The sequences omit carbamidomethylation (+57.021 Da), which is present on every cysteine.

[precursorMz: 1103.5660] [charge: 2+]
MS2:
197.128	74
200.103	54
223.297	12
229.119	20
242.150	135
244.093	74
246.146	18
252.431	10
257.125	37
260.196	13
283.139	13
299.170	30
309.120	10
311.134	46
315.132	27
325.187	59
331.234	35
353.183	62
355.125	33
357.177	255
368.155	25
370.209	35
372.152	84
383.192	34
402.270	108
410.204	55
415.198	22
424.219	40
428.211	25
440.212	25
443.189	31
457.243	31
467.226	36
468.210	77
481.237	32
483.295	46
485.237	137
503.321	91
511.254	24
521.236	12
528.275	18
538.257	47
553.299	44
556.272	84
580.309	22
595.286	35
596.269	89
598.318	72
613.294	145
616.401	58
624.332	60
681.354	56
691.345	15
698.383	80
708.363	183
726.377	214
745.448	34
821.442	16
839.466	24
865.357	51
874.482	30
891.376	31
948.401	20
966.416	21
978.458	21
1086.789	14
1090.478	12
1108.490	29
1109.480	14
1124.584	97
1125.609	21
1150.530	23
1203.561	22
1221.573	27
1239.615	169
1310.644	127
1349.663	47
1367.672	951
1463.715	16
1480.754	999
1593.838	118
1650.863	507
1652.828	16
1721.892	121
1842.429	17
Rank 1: GALDQAGIIGADSYEELTAALK
Reliability: 99%
Mods: none
Monoisotopic mass: 2205.1165 Da
Mass error: +0.4 ppm
Share of listed intensity explained: 81%
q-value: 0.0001
Source protein: CoA-binding protein (NVIE_003120, A0A060HMT2)
Protein positions: 518-539
Organism: Nitrososphaera viennensis
Neutral mass: 2205.117 Da
Residues whose order the peaks leave open: G1-L3, S13-Y14, L21-K22
Fragment matches: 200.10 (int QA), 229.12 (int LD), 242.15 (b3), 244.09 (int DQ), 257.13 (int QAG), 260.20 (y2), 315.13 (int DQA), 331.23 (y3), 357.18 (b4), 370.21 (int QAGI), 372.15 (int DQAG), 402.27 (y4), 428.21 (int ALDQ), 457.24 (a5), 467.23 (b5-H2O), 468.21 (b5-NH3), 485.24 (b5), 503.32 (y5), 528.28 (a6), 538.26 (b6-H2O), 556.27 (b6), 595.29 (b7-H2O), 596.27 (b7-NH3), 613.29 (b7), 616.40 (y6), 698.38 (a8), 708.36 (b8-H2O), 726.38 (b8), 745.45 (y7), 821.44 (b9-H2O), 839.47 (b9), 874.48 (y8), 1124.58 (y10), 1239.62 (y11), 1310.64 (y12), 1349.66 (y13-H2O), 1367.67 (y13), 1463.72 (y14-NH3), 1480.75 (y14), 1593.84 (y15), 1650.86 (y16), 1721.89 (y17)

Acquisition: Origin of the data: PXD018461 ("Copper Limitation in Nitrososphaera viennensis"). Source organism: Nitrososphaera viennensis EN76. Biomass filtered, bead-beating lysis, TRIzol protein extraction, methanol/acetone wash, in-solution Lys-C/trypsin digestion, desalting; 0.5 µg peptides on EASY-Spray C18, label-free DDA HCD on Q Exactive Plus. Sample conditions: strain: EN76; material: cells; treatment: copper limitation (TETA chelator); time: 13 days; extract: TRIzol protein extract. Proteolysis: trypsin. Acquisition was done on Q Exactive Plus. Processing: isotope clusters collapsed and converted to charge 1; other peaks left as measured.